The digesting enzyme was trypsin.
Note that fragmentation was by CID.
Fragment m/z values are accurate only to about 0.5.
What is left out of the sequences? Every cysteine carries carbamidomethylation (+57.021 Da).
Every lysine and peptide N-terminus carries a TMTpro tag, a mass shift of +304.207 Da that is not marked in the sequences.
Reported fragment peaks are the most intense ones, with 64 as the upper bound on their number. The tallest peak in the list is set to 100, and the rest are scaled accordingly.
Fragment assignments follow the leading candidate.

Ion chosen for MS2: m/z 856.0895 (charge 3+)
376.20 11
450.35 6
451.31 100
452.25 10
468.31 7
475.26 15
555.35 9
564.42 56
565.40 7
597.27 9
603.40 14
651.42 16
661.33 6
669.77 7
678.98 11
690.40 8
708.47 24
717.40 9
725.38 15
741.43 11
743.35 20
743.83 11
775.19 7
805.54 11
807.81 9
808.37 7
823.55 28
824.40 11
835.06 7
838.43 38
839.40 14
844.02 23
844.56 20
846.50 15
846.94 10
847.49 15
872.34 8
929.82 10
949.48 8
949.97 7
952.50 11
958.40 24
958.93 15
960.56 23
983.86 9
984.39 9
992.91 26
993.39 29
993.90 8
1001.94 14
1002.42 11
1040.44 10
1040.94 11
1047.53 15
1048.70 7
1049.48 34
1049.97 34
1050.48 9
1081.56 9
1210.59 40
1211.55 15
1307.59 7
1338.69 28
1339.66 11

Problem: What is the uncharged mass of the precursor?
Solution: 2565.247 Da; that is (m/z − 1.00728) times 3.

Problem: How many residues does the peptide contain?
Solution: Its length is 17 residues.

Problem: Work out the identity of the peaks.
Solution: y1 +K (451.31), y2 +L (564.42), y3 +S (651.42), y4 +G (708.47), y5 +D (823.55), y6 +E (952.50), y7 +E (1081.56), y9^2 +QM[Oxidation] (678.98), b1 +A (376.20), b2 +V (475.26), b3 +Q (603.40), b4 +N (717.40), b5 +E (846.50), b6 +N (960.56), b7 +S (1047.53), b8 +Y (1210.59), b9 +Q (1338.69), b10^2 +M[Oxidation] (743.35), b11^2 +E (807.81), b12^2 +E (872.34), b13^2 +D (929.82), b14^2 +G (958.40), b15^2 +S (1001.94), b14-18^2 (949.48), b15-18^2 (992.91), b16-18^2 (1049.48), y1 isotope (452.25), y2 isotope (565.40), y5 isotope (824.40), b7 isotope (1048.70), b8 isotope (1211.55), b9 isotope (1339.66)

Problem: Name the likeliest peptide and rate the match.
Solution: AVQNENSYQM[Oxidation]EEDGSLK
Certainty: confident

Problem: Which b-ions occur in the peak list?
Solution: b1, b2, b3, b4, b5, b6, b7, b8, b9, b10, b11, b12, b13, b14 and b15.

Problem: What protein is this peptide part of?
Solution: Sentrin-specific protease 5 (SENP5, Q96HI0), residues 433 to 449.

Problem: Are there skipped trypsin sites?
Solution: None present.

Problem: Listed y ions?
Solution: y1, y2, y3, y4, y5, y6, y7 and y9.